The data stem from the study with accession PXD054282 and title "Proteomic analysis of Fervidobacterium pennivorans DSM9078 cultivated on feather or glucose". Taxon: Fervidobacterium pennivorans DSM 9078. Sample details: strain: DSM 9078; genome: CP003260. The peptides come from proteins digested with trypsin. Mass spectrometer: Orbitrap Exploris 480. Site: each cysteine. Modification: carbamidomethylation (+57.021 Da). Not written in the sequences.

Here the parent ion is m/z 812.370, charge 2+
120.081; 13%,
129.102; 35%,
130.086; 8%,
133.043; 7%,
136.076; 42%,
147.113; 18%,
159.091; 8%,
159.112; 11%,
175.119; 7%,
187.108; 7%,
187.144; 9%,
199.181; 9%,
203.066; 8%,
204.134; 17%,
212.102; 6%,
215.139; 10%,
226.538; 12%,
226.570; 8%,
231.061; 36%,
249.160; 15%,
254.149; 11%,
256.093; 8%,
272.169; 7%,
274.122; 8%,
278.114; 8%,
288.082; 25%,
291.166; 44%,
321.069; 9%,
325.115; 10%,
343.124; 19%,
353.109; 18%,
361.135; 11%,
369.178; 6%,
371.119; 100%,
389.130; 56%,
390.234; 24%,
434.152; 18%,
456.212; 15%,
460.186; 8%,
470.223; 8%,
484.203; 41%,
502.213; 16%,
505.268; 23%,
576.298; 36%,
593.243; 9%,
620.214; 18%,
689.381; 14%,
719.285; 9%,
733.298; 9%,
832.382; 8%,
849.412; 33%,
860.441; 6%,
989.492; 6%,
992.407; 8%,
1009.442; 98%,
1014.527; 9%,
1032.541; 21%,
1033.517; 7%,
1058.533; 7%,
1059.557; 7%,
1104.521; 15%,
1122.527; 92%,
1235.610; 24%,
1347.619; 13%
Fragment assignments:
| m/z | ion |
|---|---|
| 147.113 | y1 +K |
| 204.134 | y2 +G |
| 291.166 | y3 +S |
| 390.234 | y4 +V |
| 576.298 | y6 +AD |
| 689.381 | y7 +I |
| 849.412 | y8 +C |
| 1009.442 | y9 +C |
| 1122.527 | y10 +I |
| 1235.610 | y11 +I |
| 231.061 | b2 +DD |
| 288.082 | b3 +G |
| 389.130 | b4 +T |
| 502.213 | b5 +I |
| 129.102 | y1-H2O |
| 130.086 | y1-NH3 |
| 187.108 | y2-NH3 |
| 832.382 | y8-NH3 |
| 992.407 | y9-NH3 |
| 1104.521 | y10-H2O |
| 371.119 | b4-H2O |
| 484.203 | b5-H2O |
| 203.066 | a2 |
| 361.135 | a4 |
| 187.144 | int(TI-CO) |
| 215.139 | int(TI) |
| 274.122 | int(IC) |
| 321.069 | int(CC) |
| 434.152 | int(ICC) |
| 460.186 | int(CIAD) |
| 133.043 | immonium C(cam) |
Interpretation: DDGTIICCIADVSGK
Probability: 99%
Close rivals: none close
PTMs: only the fixed ones
Calculated monoisotopic mass: 1622.7280 Da
Intensity explained: 69%
Backbone bonds with an ion: 12 of 14
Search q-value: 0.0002
Stretches of unproven order: A10-D11